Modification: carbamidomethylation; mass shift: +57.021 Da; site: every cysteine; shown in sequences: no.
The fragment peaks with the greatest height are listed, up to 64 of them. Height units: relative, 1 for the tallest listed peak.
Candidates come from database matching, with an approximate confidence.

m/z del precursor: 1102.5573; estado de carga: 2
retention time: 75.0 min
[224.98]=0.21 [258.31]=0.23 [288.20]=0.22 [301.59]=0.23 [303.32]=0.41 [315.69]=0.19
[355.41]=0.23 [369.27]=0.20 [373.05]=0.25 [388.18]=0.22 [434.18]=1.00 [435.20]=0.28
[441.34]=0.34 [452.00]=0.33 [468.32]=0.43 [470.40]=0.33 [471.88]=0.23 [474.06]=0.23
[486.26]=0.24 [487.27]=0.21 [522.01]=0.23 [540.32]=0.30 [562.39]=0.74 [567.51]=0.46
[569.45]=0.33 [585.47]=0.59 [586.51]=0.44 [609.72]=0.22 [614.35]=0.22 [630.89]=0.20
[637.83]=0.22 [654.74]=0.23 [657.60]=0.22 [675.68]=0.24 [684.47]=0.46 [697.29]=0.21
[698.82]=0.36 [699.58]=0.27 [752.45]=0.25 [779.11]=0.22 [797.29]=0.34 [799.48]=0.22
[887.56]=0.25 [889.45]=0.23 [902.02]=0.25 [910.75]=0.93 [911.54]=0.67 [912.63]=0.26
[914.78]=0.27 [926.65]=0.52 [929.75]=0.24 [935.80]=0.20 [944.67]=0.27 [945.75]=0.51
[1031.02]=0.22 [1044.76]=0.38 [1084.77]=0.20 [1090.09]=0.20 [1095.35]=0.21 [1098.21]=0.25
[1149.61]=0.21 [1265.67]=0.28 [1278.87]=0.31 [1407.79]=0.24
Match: LVDSAVVLATSGM[+15.9949]GPDLQMQR
Estimated confidence: 99%
Alternatives: -
Molecular formula: C92H158N26O32S2
Theoretical neutral mass: 2203.0977 Da
Precursor mass error: +1.1 ppm
Bond coverage: 10 of 20
Protein match: Chaperone protein HtpG (htpG, A9W1H7)
Observed mass: 2203.100 Da
Peaks accounted for:
[224.98]=0.21 [?] [258.31]=0.23 [?] [288.20]=0.22 [?] [301.59]=0.23 [?] [303.32]=0.41 [y2] [315.69]=0.19 [?]
[355.41]=0.23 [?] [369.27]=0.20 [?] [373.05]=0.25 [?] [388.18]=0.22 [?] [434.18]=1.00 [y3] [435.20]=0.28 [y3 isotope]
[441.34]=0.34 [?] [452.00]=0.33 [?] [468.32]=0.43 [b5-H2O] [470.40]=0.33 [?] [471.88]=0.23 [?] [474.06]=0.23 [?]
[486.26]=0.24 [b5] [487.27]=0.21 [?] [522.01]=0.23 [?] [540.32]=0.30 [?] [562.39]=0.74 [y4] [567.51]=0.46 [b6-H2O]
[569.45]=0.33 [?] [585.47]=0.59 [b6] [586.51]=0.44 [?] [609.72]=0.22 [?] [614.35]=0.22 [?] [630.89]=0.20 [?]
[637.83]=0.22 [?] [654.74]=0.23 [?] [657.60]=0.22 [?] [675.68]=0.24 [y5] [684.47]=0.46 [b7] [697.29]=0.21 [?]
[698.82]=0.36 [?] [699.58]=0.27 [?] [752.45]=0.25 [?] [779.11]=0.22 [?] [797.29]=0.34 [?] [799.48]=0.22 [?]
[887.56]=0.25 [y7] [889.45]=0.23 [?] [902.02]=0.25 [?] [910.75]=0.93 [?] [911.54]=0.67 [?] [912.63]=0.26 [?]
[914.78]=0.27 [?] [926.65]=0.52 [?] [929.75]=0.24 [?] [935.80]=0.20 [?] [944.67]=0.27 [y8] [945.75]=0.51 [?]
[1031.02]=0.22 [?] [1044.76]=0.38 [?] [1084.77]=0.20 [?] [1090.09]=0.20 [?] [1095.35]=0.21 [?] [1098.21]=0.25 [?]
[1149.61]=0.21 [?] [1265.67]=0.28 [?] [1278.87]=0.31 [?] [1407.79]=0.24 [y13]

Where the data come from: Sample source (organism): Methylorubrum extorquens PA1. Conditions of this sample: strain: PA1; material: bacterial cells. Digestion of the proteins employed trypsin. Fragmentation: HCD; instrument: Orbitrap Fusion. Low-resolution MS/MS; allow 0.5 m/z on fragment masses.